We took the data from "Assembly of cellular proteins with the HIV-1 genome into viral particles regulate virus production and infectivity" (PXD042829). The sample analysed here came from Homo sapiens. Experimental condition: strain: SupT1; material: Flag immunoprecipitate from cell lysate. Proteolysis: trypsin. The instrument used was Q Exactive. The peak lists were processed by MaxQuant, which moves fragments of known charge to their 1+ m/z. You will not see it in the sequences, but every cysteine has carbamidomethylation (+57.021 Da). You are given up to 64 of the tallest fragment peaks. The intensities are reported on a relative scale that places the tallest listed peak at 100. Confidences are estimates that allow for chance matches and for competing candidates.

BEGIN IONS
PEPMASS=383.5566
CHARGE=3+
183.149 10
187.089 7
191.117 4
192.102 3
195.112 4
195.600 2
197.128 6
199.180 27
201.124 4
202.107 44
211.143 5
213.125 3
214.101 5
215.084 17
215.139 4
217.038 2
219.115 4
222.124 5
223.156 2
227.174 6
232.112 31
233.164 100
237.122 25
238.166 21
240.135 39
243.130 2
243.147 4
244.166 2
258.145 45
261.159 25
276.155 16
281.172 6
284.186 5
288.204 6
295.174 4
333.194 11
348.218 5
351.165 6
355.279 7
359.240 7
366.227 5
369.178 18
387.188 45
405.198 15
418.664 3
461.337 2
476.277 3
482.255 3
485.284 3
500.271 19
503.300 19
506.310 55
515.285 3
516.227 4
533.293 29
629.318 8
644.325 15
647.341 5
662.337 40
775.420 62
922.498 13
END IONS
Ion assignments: a2 at 199.180, b2 at 227.174, y2-18 at 258.145, y2 at 276.155, y3-18 at 387.188, y3 at 405.198, int(LEKE) at 500.271, y4-18 at 515.285, int(EKEE) at 516.227, y4 at 533.293, y5-18 at 644.325, y5 at 662.337, y6 at 775.420
Candidate: ILFLEKEEK 0.99
Modified residues: none
Theoretical neutral mass: 1147.6489 Da
Precursor error: -0.8 ppm
Backbone bonds with an ion: 6 of 8
Protein: Amyloid beta A4 precursor protein-binding family B member 1-interacting protein (APBB1IP, Q7Z5R6)
Location: 255-263
Protein's organism: Homo sapiens
Order not shown by the fragments: E8-K9